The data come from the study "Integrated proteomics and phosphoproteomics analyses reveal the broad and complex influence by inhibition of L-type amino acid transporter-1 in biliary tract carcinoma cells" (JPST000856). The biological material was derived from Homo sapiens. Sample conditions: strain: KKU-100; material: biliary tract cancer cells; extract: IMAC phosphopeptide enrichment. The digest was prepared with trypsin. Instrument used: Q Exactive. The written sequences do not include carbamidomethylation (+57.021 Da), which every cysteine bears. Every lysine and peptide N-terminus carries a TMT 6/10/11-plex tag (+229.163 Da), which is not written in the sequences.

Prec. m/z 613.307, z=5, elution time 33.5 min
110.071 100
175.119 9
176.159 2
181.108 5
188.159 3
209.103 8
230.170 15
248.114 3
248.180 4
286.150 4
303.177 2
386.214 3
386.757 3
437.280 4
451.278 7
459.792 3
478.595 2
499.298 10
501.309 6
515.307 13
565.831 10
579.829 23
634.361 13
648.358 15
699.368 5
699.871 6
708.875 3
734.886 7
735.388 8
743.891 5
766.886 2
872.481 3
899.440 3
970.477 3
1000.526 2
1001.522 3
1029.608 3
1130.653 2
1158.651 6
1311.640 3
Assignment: AKNEQEHHAGGDS(ph)QKDIM(ox)QR
Certainty: high
Formula: C115[13C]12H208N36[15N]3O44PS
Calculated monoisotopic mass: 3061.5009 Da
Backbone bonds with an ion: 7 of 19
Protein match: N-acetylgalactosaminyltransferase 7 (GALNT7, Q86SF2)
Measured neutral mass: 3061.499 Da
Fragment annotation: 110.071 [imm(H)], 175.119 [y1], 181.108 [int HA-CO], 209.103 [int HA], 230.170 [whole tag], 286.150 [y2-NH3], 303.177 [y2], 386.214 [y3-CH4SO], 386.757 [b3^2], 451.278 [b4^2], 499.298 [y4-CH4SO], 515.307 [b5^2], 579.829 [b6^2], 648.358 [b7^2], 743.891 [b9-NH3^2], 766.886 [y12-H3PO4^2], 1029.608 [b5], 1130.653 [a6], 1158.651 [b6]